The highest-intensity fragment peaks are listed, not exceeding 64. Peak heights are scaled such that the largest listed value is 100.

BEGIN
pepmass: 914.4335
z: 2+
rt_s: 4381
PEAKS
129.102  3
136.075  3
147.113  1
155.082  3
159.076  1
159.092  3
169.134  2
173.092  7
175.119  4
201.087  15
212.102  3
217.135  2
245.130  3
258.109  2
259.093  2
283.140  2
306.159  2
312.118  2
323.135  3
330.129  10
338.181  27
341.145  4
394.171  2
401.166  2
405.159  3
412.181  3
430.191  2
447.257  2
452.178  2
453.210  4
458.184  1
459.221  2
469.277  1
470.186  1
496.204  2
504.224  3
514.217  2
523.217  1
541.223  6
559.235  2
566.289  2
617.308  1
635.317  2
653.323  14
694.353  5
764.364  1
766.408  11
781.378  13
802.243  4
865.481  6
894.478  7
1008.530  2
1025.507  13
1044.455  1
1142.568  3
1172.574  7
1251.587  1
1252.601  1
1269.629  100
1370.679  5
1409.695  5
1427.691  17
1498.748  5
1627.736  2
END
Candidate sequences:
#1 AEEAGTPFC[+57.0215]VISLDYR	99%
Theoretical neutral mass: 1826.8509 Da; Precursor mass error: +0.8 ppm; Share of listed intensity explained: 77%; Bond coverage: 14 of 15; Observed mass: 1826.852 Da; Order not shown by the fragments: A1-E2
Marked peaks:
1269.63  y10
338.18  y2
1427.69  y12
201.09  b2
653.32  y5
1025.51  y8
766.41  y6
330.13  b3
1172.57  y9
173.09  a2
865.48  y7
541.22  b6-H2O
1370.68  y11
1409.70  y12-H2O
175.12  y1
453.21  y3
504.22  int(PFC[+57.0215]V)
405.16  int(PFC[+57.0215])
136.08  Imm-Y
245.13  int(PF)
217.14  int(PF-CO)
401.17  b4
635.32  y10^2
258.11  int(EAG)
566.29  y4
559.24  b6
312.12  b3-H2O
259.09  int(EE)
430.19  a5
159.08  int(GT)
1252.60  y10-NH3
617.31  int(PFC[+57.0215]VI)
458.18  b5

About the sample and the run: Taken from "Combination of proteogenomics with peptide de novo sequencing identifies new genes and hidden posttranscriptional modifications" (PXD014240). Taxonomy: Sordaria macrospora. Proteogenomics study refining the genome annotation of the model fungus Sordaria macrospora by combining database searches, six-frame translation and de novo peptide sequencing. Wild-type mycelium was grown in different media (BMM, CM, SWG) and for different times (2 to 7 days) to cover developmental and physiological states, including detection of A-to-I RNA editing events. Enzymatic digestion was performed using trypsin.